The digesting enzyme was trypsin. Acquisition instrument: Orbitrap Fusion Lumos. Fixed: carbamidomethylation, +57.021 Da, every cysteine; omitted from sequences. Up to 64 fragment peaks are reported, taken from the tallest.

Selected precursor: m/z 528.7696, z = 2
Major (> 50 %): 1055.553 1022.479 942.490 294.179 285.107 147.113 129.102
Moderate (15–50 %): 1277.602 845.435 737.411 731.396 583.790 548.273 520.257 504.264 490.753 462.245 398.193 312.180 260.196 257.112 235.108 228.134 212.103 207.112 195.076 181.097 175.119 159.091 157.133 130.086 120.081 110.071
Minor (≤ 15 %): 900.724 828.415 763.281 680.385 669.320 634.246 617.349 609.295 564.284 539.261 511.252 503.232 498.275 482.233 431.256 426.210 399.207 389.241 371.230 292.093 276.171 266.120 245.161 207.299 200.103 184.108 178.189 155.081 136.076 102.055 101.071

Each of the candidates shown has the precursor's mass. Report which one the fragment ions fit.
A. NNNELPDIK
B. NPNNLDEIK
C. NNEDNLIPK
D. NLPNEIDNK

(B)
b and y ions matched in the spectrum: 3 for A, 9 for B, 2 for C and 3 for D.

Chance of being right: 99%
Assignments:
- y1 +K, 147.113
- y2 +I, 260.196
- y3 +E, 389.241
- y4 +D, 504.264
- y5 +L, 617.349
- y6 +N, 731.396
- y7 +N, 845.435
- y8 +P, 942.490
- b2 +NP, 212.103
- y1-18, 129.102
- y1-17, 130.086
- y3-18, 371.230
- y7-17, 828.415
- b2-17, 195.076
- a2, 184.108
- parent-17(2+), 520.257
- imm. E, 102.055